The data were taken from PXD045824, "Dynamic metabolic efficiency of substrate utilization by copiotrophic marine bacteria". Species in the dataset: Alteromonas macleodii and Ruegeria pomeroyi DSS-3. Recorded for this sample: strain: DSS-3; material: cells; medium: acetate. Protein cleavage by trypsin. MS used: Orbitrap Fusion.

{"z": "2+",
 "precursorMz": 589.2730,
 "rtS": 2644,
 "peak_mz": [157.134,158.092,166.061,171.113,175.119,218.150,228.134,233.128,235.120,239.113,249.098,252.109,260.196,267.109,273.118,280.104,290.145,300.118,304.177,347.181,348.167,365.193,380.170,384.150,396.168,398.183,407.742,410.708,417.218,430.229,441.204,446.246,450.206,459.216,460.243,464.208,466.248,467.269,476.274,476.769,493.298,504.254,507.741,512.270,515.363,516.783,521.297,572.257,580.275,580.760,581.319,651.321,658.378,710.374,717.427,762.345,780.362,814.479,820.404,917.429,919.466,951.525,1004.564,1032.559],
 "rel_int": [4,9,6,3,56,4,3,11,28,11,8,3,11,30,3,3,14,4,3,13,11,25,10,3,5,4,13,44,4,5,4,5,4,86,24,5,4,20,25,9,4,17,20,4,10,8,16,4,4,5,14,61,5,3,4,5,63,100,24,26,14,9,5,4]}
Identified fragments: y1-NH3 at 158.092, y1 at 175.119, a2 at 233.128, b3-H2O at 380.170, b3 at 398.183, y4 at 417.218, y8-H2O²⁺ at 450.206, y8²⁺ at 459.216, y5 at 504.254, y9²⁺ at 507.741, prec-H2O²⁺ at 580.275, prec-NH3²⁺ at 580.760, y6 at 651.321, y7-H2O at 762.345, y7 at 780.362, y8 at 917.429
Plausible peptides:
1. YPHEFSGGQR	secure
Molecular formula: C52H72N16O16 | Theoretical neutral mass: 1176.5312 Da | Mass error: +0.2 ppm | Share of listed intensity explained: 40% | Precursor neutral mass: 1176.531 Da